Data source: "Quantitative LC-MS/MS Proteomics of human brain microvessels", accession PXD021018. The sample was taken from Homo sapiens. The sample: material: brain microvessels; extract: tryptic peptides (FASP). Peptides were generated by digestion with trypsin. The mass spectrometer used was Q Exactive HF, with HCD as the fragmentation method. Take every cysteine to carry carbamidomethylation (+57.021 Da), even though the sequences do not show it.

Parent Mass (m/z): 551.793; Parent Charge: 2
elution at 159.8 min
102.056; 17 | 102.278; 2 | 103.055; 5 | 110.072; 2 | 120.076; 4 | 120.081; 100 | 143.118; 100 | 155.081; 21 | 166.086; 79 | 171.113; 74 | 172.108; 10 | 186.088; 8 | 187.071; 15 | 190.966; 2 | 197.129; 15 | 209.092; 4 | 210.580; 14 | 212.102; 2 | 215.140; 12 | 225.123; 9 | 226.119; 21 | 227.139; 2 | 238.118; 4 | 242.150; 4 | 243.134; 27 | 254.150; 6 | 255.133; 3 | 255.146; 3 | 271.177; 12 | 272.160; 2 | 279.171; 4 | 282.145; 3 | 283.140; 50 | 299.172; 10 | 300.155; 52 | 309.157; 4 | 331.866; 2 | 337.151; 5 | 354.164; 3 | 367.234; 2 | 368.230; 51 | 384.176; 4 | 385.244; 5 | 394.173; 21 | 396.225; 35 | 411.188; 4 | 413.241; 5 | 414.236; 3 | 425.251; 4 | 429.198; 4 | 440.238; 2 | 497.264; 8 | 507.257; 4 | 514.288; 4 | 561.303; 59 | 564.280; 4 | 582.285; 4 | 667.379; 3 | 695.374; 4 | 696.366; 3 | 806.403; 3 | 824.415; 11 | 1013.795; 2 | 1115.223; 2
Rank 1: GLELEPGAGLF [confident, 99%]
Mods: none
Formula: C51H79N11O16
Intensity explained: 74%
Protein's organism: Homo sapiens
Precursor neutral mass: 1101.571 Da
Cleavage: one end was not made by the enzyme
Fragment assignments: 143.12 [a2+]; 120.08 [immonium F]; 166.09 [y1+]; 171.11 [b2+]; 561.30 [y6+]; 300.16 [b3+]; 283.14 [internal-PGAG]; 396.23 [internal-PGAGL]; 243.13 [internal-LE]; 155.08 [internal-PG]; 226.12 [internal-PGA]; 102.06 [immonium E]; 215.14 [internal-LE-CO]; 824.42 [b9+]; 299.17 [internal-GAGL]; 225.12 [internal-LE-H2O]; 186.09 [internal-GAG]; 413.24 [b4+]; 385.24 [a4+]; 242.15 [internal-AGL]; 279.17 [y2+]; 282.15 [b3-H2O+]; 806.40 [b9-H2O+]; 272.16 [a3+]